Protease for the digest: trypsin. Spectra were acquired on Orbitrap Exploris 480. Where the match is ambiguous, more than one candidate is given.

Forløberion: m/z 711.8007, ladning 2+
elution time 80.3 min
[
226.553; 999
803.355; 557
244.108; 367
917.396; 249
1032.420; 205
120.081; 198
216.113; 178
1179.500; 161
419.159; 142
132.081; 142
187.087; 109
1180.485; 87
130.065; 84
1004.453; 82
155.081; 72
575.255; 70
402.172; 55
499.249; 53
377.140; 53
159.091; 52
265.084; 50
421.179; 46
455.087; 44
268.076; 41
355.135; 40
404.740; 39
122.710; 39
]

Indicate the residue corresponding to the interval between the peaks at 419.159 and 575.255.
A residue mass of 156.101, that of arginine (R), matches the observed gap of 156.096.

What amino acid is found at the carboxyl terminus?
D, aspartate.

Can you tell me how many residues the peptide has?
The peptide is 12 residues long.

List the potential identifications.
GWFDNPMRPGMD
Confidence: firm
Also possible: none in contention

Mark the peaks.
265.084: y2+ | 419.159: y4+ | 575.255: y5+ | 803.355: y7+ | 917.396: y8+ | 1032.420: y9+ | 1179.500: y10+ | 244.108: b2+ | 1004.453: b8+ | 216.113: a2+ | 155.081: int. PG | 120.081: imm F | 159.091: imm W

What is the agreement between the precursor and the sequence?
Calc. m/z 711.8001, error +0.8 ppm.